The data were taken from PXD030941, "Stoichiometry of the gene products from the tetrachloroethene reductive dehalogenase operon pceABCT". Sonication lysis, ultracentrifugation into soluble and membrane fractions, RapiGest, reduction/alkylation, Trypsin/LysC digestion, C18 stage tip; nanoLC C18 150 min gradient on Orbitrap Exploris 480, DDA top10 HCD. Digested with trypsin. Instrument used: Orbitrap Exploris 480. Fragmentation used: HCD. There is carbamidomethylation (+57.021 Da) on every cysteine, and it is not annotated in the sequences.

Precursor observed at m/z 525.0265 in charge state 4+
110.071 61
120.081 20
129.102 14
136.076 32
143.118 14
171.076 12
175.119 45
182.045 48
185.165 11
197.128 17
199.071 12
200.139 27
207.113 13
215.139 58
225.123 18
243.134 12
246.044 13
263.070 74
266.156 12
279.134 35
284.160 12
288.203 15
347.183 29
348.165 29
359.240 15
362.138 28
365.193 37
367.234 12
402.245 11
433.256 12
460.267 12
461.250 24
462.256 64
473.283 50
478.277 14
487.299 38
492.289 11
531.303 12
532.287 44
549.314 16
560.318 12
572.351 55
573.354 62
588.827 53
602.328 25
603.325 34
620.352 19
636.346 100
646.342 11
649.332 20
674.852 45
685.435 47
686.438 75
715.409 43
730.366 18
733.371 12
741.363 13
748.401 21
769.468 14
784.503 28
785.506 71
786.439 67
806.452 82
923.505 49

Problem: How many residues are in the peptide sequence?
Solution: Peptide length = 20 residues.

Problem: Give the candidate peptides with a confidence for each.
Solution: QVHIAAEGDGPVHALDQALR (confidence 99%)

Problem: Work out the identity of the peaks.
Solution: 110.071 [immonium H] | 175.119 [y1+] | 197.128 [int. PV] | 200.139 [a2+] | 266.156 [b5-H2O++] | 288.203 [y2+] | 347.183 [b3-H2O+] | 348.165 [b3-NH3+] | 359.240 [y3+] | 365.193 [b3+] | 460.267 [b4-H2O+] | 461.250 [b4-NH3+] | 462.256 [y8++] | 478.277 [b4+] | 487.299 [y4+] | 531.303 [b5-H2O+] | 532.287 [b5-NH3+] | 549.314 [b5+] | 560.318 [y10++] | 588.827 [y11++] | 602.328 [y5+] | 603.325 [b6-NH3+] | 620.352 [b6+] | 646.342 [y12++] | 674.852 [y13++] | 715.409 [y6+] | 730.366 [y14-H2O++] | 786.439 [y7+] | 923.505 [y8+]
Probable second peptide in the scan: DM[Oxidation]VIGQVLR (2+), giving 263.070 [b2+] | 362.138 [b3+] | 572.351 [y5+] | 685.435 [y6+] | 784.503 [y7+]